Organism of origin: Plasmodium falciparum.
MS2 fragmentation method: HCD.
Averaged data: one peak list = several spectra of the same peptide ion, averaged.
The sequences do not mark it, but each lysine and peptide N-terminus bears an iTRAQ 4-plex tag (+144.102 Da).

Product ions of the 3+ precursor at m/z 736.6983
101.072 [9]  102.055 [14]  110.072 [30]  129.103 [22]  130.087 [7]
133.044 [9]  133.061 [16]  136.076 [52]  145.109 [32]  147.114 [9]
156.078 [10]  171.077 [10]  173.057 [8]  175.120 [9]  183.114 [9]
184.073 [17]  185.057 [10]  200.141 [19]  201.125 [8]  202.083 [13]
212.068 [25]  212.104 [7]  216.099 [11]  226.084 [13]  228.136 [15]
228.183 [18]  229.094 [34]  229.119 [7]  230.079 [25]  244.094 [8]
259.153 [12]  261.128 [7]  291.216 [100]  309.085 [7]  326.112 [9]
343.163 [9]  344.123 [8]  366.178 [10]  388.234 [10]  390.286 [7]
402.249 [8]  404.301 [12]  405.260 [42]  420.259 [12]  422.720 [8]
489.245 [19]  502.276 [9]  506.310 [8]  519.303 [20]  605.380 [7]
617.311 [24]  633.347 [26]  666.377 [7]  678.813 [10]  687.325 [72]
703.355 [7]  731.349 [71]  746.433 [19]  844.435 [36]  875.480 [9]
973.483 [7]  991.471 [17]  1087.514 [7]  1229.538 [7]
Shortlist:
#1 NTEQNIM(+15.99)LNDELNNNK [99%]
Formula: C84[13C]6H150N26[15N]2O34S
Calculated mass: 2207.0732 Da
Backbone bonds with an ion: 12 of 15
Residues the ladder does not order: T2-E3, L8-D10
Explained peaks:
291.216 y1
405.260 y2
519.303 y3
633.347 y4
746.433 y5
875.480 y6
259.153 b1
489.245 b3
617.311 b4
731.349 b5
844.435 b6
991.471 b7
388.234 y2-NH3
502.276 y3-NH3
703.355 a5
343.163 LND internal
101.072 imm(Q)
102.055 imm(E)
145.109 cleaved tag